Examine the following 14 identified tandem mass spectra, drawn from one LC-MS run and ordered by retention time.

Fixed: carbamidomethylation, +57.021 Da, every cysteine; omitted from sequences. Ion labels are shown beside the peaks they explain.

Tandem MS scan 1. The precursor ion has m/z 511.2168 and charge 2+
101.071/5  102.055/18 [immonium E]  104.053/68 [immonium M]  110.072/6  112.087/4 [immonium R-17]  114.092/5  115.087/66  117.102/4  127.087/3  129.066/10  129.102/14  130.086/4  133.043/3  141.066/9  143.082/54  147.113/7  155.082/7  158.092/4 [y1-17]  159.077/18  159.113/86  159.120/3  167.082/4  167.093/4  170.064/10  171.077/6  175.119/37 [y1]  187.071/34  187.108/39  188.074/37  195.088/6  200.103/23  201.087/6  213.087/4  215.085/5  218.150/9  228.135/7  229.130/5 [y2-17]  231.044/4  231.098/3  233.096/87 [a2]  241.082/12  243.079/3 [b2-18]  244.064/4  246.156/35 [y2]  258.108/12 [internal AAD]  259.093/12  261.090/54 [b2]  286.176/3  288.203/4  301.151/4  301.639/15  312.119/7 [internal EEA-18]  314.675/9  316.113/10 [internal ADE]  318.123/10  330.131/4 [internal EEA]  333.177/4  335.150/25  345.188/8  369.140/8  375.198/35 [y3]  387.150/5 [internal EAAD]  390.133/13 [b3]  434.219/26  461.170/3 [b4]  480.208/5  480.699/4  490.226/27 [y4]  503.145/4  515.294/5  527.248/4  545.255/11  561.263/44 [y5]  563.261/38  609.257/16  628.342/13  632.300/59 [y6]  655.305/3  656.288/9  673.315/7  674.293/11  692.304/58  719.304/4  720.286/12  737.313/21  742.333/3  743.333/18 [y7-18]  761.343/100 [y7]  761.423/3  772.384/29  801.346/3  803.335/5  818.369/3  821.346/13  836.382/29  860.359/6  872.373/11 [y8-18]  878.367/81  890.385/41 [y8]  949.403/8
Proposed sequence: MEEAADEAR (prob. 99%)
Further peaks fit a co-eluting peptide: SVVQEM(ox)DAK/2 at m/z 511.74, with 147.113 y1, 187.108 b2, 218.150 y2, 286.176 b3, 333.177 y3, 609.257 y5, 737.313 y6, 836.382 y7

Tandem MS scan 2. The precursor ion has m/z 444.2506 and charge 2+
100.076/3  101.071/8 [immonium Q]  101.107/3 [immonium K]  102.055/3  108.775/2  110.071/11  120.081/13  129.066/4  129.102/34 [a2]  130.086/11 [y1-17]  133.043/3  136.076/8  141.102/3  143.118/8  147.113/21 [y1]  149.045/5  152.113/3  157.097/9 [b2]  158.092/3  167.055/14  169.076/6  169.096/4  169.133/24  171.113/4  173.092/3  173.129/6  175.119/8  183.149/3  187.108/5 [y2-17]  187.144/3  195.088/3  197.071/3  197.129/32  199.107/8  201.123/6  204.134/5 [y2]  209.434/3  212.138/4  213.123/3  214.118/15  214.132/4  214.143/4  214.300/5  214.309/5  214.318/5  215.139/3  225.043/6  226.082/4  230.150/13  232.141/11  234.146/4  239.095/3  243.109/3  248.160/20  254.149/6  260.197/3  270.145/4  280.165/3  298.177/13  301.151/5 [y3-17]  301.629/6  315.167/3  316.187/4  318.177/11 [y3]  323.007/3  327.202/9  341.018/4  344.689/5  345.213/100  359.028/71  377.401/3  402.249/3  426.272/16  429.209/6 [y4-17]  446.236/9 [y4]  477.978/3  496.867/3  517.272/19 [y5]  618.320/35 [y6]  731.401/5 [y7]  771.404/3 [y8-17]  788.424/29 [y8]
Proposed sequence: VGITAQNGK (prob. 99%)

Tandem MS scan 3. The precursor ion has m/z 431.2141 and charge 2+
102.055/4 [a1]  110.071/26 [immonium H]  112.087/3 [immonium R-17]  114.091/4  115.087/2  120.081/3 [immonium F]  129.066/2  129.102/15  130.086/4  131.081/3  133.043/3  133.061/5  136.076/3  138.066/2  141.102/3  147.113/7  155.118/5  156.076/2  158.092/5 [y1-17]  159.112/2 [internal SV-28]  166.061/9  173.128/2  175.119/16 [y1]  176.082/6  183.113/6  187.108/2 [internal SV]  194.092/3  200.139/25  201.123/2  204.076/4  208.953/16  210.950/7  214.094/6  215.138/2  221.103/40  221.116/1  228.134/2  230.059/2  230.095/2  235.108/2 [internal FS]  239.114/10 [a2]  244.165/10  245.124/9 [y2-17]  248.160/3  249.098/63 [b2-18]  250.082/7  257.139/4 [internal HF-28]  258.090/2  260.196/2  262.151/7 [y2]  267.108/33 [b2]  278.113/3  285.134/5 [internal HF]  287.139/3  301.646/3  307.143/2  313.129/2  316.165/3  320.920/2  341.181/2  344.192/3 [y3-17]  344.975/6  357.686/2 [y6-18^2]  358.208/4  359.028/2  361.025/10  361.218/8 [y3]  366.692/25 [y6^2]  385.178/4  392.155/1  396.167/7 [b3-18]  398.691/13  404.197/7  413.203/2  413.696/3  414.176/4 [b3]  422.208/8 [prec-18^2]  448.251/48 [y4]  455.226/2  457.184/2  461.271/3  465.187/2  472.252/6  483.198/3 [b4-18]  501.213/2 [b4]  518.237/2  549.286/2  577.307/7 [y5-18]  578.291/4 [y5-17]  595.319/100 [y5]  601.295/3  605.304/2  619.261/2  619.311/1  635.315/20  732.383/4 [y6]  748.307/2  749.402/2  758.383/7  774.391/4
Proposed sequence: EHFSVSR (prob. 99%)

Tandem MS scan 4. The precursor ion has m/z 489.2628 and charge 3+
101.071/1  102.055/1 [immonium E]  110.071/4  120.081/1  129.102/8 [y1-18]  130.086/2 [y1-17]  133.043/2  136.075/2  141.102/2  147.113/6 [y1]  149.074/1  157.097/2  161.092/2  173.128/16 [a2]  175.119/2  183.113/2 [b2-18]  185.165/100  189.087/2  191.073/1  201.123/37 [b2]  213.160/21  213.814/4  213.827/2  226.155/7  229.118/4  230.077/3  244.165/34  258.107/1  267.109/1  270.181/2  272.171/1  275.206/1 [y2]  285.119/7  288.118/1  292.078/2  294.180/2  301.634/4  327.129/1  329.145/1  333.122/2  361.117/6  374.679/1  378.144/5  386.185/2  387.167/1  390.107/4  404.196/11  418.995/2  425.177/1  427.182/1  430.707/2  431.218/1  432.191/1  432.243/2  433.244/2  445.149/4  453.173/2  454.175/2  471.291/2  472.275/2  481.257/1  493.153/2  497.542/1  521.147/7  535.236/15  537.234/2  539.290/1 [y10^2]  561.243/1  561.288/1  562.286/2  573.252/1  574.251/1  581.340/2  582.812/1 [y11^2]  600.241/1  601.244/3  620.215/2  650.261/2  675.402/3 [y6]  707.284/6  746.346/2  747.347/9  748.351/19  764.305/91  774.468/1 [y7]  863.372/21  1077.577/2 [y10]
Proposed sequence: TVTSSSEVSEAIKK (prob. 90%)
Further peaks fit a co-eluting peptide: IVGGDMCPK/2 at m/z 488.73, with 213.160 b2, 244.165 y2, 270.181 b3, 404.196 y3, 535.236 y4, 650.261 y5, 707.284 y6, 764.305 y7, 863.372 y8

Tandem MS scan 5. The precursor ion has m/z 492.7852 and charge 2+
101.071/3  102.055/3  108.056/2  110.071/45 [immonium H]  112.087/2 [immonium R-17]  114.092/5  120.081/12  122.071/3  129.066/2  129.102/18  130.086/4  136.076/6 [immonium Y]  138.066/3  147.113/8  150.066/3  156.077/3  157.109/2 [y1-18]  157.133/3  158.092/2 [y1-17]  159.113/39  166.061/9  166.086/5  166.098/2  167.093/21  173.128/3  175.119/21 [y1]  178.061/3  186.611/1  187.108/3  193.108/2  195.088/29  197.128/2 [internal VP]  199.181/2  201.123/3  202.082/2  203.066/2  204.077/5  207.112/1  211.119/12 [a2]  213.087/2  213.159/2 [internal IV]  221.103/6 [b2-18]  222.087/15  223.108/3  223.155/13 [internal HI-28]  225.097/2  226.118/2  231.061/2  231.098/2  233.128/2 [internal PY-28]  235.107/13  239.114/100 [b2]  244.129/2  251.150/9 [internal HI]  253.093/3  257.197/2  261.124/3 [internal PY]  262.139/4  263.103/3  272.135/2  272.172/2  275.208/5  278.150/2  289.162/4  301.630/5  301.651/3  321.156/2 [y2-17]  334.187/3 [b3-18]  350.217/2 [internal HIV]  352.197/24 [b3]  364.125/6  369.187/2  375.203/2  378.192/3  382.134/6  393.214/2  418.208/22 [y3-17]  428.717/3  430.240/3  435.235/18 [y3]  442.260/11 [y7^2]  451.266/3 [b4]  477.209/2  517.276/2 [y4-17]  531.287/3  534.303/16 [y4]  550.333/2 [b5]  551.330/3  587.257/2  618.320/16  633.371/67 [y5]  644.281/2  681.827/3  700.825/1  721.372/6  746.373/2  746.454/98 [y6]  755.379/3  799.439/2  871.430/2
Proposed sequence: THIVVPYR (prob. 99%)

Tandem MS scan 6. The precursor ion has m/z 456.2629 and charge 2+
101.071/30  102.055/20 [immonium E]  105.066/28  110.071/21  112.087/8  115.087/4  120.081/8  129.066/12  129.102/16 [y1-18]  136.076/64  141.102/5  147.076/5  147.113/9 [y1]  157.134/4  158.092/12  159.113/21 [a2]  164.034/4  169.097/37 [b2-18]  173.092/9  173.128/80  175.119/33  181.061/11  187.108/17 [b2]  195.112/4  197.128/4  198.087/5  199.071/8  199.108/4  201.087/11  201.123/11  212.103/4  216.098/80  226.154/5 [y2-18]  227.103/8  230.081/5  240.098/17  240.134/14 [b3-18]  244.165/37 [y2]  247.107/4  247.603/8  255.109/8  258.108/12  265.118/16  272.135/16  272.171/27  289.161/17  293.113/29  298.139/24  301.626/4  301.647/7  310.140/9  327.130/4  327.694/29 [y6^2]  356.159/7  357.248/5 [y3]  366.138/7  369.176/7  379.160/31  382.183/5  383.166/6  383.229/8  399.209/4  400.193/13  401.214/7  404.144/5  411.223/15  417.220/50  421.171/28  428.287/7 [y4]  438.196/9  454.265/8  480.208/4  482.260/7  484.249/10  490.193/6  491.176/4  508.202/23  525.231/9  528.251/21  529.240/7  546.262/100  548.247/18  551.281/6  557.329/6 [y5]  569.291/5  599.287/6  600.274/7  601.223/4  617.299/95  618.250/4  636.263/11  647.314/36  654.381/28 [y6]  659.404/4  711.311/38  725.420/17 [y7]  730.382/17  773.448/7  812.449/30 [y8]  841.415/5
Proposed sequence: VSAPEALPK (prob. 99%)

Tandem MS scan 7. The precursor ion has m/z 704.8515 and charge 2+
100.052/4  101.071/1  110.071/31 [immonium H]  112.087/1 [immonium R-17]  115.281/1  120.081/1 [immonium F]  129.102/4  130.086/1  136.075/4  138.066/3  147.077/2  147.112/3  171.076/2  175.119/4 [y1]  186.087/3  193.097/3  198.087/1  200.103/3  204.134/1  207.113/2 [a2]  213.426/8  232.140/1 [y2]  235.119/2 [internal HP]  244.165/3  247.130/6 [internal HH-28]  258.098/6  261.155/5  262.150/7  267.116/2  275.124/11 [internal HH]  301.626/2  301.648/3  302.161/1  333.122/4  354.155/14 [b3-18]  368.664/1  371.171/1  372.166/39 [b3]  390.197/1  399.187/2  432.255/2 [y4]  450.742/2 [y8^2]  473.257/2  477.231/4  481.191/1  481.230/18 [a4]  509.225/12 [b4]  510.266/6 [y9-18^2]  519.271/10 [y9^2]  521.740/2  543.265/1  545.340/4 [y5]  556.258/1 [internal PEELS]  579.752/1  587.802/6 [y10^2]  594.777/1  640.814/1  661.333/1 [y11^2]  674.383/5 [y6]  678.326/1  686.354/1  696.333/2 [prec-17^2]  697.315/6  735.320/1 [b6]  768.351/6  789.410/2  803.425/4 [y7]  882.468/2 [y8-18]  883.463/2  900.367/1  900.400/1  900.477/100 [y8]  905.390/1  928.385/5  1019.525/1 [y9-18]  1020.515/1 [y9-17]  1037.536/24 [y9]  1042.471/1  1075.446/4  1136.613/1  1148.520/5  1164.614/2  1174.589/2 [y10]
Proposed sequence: SFHHPEELSIGR (prob. 99%)

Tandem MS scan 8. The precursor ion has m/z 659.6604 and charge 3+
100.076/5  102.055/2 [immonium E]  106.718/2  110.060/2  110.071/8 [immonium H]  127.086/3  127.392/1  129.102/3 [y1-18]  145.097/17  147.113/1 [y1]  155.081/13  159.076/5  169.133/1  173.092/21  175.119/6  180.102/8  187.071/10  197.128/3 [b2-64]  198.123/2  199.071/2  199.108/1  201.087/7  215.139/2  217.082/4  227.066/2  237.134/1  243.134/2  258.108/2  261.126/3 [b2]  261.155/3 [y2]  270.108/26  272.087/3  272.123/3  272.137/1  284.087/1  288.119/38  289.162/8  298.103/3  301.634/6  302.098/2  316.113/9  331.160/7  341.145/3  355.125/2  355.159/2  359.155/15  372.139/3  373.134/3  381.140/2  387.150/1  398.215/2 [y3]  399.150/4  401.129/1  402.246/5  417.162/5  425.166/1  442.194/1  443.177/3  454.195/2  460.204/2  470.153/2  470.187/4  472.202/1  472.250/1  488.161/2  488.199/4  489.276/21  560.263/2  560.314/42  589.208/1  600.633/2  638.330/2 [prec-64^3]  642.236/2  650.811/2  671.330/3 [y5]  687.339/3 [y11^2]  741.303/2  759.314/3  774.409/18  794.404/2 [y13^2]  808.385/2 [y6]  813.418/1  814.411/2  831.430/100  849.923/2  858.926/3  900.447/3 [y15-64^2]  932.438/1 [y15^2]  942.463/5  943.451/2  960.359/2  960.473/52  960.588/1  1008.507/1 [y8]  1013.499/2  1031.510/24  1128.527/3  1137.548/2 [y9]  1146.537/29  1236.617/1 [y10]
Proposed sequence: LM(ox)ETLHVESLHCLHNK (prob. 90%)

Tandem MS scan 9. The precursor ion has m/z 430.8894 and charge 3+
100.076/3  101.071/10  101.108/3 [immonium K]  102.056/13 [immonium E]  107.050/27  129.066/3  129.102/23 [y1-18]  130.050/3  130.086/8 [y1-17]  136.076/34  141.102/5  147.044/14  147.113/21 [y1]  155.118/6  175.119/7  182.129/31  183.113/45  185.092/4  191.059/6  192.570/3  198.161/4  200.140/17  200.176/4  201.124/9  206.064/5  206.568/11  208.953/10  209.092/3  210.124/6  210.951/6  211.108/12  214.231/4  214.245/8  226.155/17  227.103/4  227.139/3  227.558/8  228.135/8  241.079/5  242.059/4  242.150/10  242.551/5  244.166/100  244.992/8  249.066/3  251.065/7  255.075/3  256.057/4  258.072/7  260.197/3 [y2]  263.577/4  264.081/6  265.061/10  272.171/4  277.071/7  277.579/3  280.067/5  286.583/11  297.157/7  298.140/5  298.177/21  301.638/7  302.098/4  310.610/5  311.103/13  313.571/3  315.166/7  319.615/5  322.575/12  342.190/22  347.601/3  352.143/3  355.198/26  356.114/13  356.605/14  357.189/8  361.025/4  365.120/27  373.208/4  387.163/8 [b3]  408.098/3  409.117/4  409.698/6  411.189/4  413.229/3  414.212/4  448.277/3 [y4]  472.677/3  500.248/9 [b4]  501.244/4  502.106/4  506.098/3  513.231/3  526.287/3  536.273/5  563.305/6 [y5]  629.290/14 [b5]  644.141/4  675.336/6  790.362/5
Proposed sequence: DRDLEVDSTLK (prob. 90%)

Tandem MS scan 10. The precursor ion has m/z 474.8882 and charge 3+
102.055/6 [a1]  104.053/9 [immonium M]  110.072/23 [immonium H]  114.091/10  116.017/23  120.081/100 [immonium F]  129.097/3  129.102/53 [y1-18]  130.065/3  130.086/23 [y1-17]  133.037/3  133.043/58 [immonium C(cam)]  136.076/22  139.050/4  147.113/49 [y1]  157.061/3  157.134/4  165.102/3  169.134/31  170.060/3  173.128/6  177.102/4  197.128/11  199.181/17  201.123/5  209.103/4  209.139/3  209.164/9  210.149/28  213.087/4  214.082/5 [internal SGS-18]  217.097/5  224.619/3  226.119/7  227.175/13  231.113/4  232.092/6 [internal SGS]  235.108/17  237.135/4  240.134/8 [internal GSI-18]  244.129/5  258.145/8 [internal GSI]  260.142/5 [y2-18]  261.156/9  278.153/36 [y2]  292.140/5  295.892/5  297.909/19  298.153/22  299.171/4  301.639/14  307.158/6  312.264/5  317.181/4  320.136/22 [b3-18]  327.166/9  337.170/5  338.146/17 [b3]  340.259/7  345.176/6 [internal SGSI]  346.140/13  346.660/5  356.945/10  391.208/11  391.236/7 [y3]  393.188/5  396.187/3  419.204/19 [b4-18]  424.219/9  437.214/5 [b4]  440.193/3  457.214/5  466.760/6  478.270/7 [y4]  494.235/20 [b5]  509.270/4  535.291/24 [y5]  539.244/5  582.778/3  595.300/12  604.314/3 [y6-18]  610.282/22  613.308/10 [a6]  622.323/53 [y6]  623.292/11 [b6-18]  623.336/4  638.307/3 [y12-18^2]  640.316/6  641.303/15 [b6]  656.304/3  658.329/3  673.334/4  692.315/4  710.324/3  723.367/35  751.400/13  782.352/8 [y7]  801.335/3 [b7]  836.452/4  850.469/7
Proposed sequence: EAHVGFCSGSIMK (prob. 99%)

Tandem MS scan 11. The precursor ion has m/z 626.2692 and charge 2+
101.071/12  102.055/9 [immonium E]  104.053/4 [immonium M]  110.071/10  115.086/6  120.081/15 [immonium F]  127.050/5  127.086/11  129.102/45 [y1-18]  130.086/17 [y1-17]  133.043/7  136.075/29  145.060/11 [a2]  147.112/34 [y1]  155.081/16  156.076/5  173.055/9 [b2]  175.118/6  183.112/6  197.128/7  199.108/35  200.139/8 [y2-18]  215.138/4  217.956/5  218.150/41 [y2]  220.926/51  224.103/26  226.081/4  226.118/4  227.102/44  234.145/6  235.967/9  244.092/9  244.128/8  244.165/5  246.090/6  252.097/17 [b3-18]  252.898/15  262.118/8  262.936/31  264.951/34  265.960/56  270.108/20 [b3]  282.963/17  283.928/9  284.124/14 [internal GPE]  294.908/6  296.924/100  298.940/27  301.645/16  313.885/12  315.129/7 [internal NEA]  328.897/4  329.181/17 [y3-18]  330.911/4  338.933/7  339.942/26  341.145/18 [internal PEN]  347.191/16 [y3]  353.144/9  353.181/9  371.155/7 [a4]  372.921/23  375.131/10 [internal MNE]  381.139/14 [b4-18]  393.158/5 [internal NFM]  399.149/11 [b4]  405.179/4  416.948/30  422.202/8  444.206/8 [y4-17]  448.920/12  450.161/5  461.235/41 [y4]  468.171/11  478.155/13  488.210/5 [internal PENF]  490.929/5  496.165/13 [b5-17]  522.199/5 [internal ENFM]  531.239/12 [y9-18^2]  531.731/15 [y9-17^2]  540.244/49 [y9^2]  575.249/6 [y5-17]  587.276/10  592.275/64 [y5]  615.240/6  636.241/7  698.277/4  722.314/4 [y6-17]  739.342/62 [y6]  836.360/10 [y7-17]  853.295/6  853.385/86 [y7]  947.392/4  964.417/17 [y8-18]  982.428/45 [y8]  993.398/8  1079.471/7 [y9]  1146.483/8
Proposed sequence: DGPENFMNEAK (prob. 99%)

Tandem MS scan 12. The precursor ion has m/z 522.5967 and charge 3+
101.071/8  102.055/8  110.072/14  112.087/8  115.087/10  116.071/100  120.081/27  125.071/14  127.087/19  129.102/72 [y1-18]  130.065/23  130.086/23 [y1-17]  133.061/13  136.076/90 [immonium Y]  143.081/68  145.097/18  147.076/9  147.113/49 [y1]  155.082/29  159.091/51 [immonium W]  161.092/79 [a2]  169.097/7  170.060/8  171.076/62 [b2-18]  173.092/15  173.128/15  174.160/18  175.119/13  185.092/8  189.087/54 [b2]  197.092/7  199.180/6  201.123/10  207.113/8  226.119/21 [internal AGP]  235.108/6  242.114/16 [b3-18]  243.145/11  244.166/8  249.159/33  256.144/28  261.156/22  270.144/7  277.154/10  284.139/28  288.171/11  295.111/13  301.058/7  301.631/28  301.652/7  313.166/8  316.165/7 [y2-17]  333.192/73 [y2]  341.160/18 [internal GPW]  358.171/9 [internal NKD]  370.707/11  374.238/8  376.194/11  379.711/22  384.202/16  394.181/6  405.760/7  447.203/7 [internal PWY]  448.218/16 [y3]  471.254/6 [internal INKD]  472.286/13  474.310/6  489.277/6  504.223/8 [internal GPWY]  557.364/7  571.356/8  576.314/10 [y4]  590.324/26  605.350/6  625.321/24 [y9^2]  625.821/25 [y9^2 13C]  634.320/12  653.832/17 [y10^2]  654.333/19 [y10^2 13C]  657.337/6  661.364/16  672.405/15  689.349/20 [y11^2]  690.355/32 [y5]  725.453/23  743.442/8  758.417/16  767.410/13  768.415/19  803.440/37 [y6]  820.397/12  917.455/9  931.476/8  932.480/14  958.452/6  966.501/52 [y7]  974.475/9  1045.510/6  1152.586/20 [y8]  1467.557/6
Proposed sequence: STAGPWYINKDWK (prob. 99%)

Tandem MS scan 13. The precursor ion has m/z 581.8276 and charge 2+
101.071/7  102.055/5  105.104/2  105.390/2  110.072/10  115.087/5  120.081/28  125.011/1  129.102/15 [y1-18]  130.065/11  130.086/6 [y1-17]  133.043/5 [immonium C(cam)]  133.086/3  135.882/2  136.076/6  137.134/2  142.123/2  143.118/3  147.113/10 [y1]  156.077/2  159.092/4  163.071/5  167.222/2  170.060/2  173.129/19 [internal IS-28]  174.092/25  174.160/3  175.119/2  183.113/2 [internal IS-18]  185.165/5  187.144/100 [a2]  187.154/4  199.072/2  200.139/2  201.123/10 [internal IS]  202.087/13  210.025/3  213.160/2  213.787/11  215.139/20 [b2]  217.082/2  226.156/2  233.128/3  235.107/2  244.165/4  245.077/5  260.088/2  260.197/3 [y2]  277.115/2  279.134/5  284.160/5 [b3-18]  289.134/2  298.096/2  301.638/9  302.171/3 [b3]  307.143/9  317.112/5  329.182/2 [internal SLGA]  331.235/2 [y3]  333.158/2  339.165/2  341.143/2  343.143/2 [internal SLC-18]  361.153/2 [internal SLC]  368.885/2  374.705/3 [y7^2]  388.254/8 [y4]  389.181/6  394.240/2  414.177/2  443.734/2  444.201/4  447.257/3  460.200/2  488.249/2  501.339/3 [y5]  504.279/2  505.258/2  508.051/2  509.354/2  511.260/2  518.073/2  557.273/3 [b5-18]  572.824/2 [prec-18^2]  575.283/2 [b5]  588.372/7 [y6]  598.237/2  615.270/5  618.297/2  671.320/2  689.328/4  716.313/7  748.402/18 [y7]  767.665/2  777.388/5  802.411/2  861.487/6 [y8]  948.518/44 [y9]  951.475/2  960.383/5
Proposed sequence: TISLCSLGAIK (prob. 99%)

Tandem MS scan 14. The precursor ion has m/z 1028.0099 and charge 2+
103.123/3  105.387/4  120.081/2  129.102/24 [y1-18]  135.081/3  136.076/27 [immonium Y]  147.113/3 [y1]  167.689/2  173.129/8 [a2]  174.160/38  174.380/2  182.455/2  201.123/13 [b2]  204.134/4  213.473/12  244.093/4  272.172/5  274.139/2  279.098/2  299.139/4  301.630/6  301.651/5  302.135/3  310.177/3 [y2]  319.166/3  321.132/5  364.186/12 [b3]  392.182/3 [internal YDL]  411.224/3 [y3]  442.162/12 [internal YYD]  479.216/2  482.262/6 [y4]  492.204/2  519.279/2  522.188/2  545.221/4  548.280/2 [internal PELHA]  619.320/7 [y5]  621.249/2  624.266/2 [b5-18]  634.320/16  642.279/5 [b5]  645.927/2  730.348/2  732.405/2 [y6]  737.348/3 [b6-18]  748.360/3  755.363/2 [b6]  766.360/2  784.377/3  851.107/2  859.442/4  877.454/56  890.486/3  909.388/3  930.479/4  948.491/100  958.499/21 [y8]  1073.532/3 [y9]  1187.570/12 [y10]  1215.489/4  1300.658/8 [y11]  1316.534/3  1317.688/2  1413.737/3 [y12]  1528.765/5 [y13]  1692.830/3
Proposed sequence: SLYYDLLNDPELHATYK (prob. 99%)

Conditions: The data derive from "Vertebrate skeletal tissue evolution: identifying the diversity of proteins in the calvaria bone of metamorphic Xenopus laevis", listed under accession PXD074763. The sample was prepared from Xenopus laevis. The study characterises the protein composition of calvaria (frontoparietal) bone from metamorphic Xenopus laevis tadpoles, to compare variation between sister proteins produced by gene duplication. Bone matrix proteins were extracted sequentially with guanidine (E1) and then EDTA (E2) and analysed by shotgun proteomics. Conditions of this sample: material: calvaria bone (frontoparietal); time: stage NF60 (metamorphic tadpole). The enzyme used for digestion was trypsin. Acquisition: HCD on Q Exactive HF-X.